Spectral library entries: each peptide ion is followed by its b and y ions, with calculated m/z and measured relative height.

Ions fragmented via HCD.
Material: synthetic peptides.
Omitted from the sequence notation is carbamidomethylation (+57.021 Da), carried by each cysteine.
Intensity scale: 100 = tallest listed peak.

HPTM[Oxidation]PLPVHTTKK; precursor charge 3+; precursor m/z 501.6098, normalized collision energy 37
147.11	8.2 y1
235.12	46.0 b2
242.10	15.8 b4(2+)
275.21	3.3 y2
290.63	2.8 b5(2+)
307.68	4.8 y5(2+)
336.17	7.2 b3
347.17	2.0 b6(2+)
357.22	0.6 y6(2+)
376.26	5.7 y3
395.70	0.6 b7(2+)
405.75	7.0 y7(2+)
477.30	12.5 y4
483.20	100.0 b4
510.81	0.8 y9(2+)
580.25	1.8 b5
584.33	1.6 y10(2+)
614.36	18.8 y5
683.38	1.7 y12(2+)
693.34	3.7 b6
713.43	6.9 y6
810.48	48.9 y7
889.46	1.5 b8
923.57	0.7 y8
1020.62	8.6 y9

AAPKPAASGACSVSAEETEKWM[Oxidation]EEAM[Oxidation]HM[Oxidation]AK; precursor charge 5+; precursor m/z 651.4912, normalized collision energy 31
143.08	99.9 b2
147.11	30.3 y1
218.15	10.0 y2
240.13	46.4 b3
365.19	24.5 y3
376.21	38.8 b9(2+)
411.73	33.9 b10(2+)
465.28	45.9 b5
491.74	10.1 b11(2+)
502.24	22.3 y4
536.32	11.6 b6
600.25	13.2 y14(3+)
607.36	29.6 b7
628.31	9.9 b14(2+)
648.31	9.8 b20(3+)
649.28	11.9 y5
666.95	16.4 y16(3+)
694.39	15.3 b8
695.96	75.1 y17(3+)
720.31	33.0 y11(2+)
720.32	33.0 y6
728.98	15.0 y18(3+)
751.41	99.9 b9
757.99	13.0 y19(3+)
784.83	13.6 y12(2+)
822.45	66.6 b10
835.35	52.1 y13(2+)
843.39	12.5 b18(2+)
899.88	43.8 y14(2+)
964.40	46.6 y15(2+)
999.92	36.1 y16(2+)
1043.43	100.0 y17(2+)
1061.47	16.3 y29(3+)
1092.97	16.6 y18(2+)
1136.48	17.6 y19(2+)
1311.52	13.5 y10

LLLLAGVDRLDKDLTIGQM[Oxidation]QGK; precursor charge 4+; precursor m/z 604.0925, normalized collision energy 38
147.11	3.0 y1
204.13	8.9 y2
227.18	100.0 b2
332.19	8.1 y3
340.26	13.6 b3
389.20	2.5 y7(2+)
479.23	10.2 y4
607.29	4.3 y5
630.66	2.4 y17(3+)
654.34	4.1 y18(3+)
664.31	50.9 y6
692.04	5.7 y19(3+)
729.73	5.0 y20(3+)
777.39	24.6 y7
809.93	2.5 y14(2+)
867.45	2.5 y15(2+)
878.44	18.0 y8
916.98	3.2 y16(2+)
945.49	11.2 y17(2+)
981.01	34.1 y18(2+)
991.52	6.5 y9
1037.55	10.8 y19(2+)
1106.55	3.4 y10
1234.65	1.9 y11

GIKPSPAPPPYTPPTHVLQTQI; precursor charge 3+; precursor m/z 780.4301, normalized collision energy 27
132.10	11.1 y1
171.11	2.7 b2
242.15	18.1 b5(2+)
260.16	12.3 y2
290.68	1.6 b6(2+)
299.21	2.9 b3
326.19	1.7 b7(2+)
361.21	13.6 y3
374.72	22.6 b8(2+)
396.26	3.9 b4
423.25	19.9 b9(2+)
471.77	10.5 b10(2+)
483.29	5.6 b5
489.27	2.9 y4
553.31	4.2 b11(2+)
567.32	15.1 y10(2+)
580.35	2.7 b6
602.35	2.2 y5
603.83	17.3 b12(2+)
617.84	2.1 y11(2+)
651.38	100.0 b7
748.44	14.6 b8
796.43	9.0 y14(2+)
819.94	9.0 b16(2+)
838.48	1.5 y7
844.95	24.5 y15(2+)
869.47	12.9 b17(2+)
926.01	13.1 b18(2+)
939.53	1.3 y8
942.54	1.6 b10
990.04	27.9 b19(2+)
1021.04	2.2 y19(2+)
1036.58	13.1 y9
1040.56	16.8 b20(2+)
1104.59	16.7 b21(2+)
1105.60	22.1 b11
1133.63	52.8 y10
1206.65	29.1 b12
1234.68	8.6 y11
1397.74	2.9 y12
1494.80	10.7 y13
1591.85	3.3 y14

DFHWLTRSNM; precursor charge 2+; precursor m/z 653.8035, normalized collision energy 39
150.06	3.8 y1
263.10	1.3 b2
264.10	1.8 y2
351.13	2.1 y3
400.16	70.0 b3
478.74	1.7 b7(2+)
507.23	6.9 y4
522.26	1.4 b8(2+)
522.76	13.9 y8(2+)
579.28	0.9 b9(2+)
586.24	5.1 b4
596.29	0.5 y9(2+)
608.28	25.5 y5
699.32	2.0 b5
721.37	67.9 y6
800.37	0.6 b6
907.45	100.0 y7
956.47	0.4 b7
1044.50	7.4 y8

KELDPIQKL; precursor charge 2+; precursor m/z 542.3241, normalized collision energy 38
132.10	5.7 y1
243.63	0.5 b4(2+)
258.14	24.4 b2
260.20	75.0 y2
292.16	2.1 b5(2+)
299.70	1.2 y5(2+)
357.21	1.9 y6(2+)
371.23	70.9 b3
388.26	24.4 y3
476.78	0.6 b8(2+)
486.26	100.0 b4
501.34	4.8 y4
583.31	21.1 b5
598.39	56.1 y5
696.39	39.9 b6
713.42	15.6 y6
824.45	12.1 b7
826.50	5.8 y7
952.55	1.3 b8
955.55	5.6 y8

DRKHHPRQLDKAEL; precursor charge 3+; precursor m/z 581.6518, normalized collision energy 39
132.10	20.5 y1
261.14	3.5 y2
272.14	5.9 b2
337.68	20.1 b5(2+)
400.23	5.1 b3
464.25	4.1 b7(2+)
528.28	4.7 b8(2+)
537.29	9.9 b4
584.83	24.4 b9(2+)
642.34	100.0 b10(2+)
674.35	14.4 b5
706.39	47.4 b11(2+)
741.91	13.8 b12(2+)
806.43	5.7 b13(2+)
1069.60	7.0 y9

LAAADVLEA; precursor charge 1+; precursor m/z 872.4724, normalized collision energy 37
185.13	100.0 b2
219.10	3.6 y2
256.17	80.5 b3
327.20	20.6 b4
332.18	3.7 y3
442.23	61.6 b5
541.30	14.3 b6
654.38	1.0 b7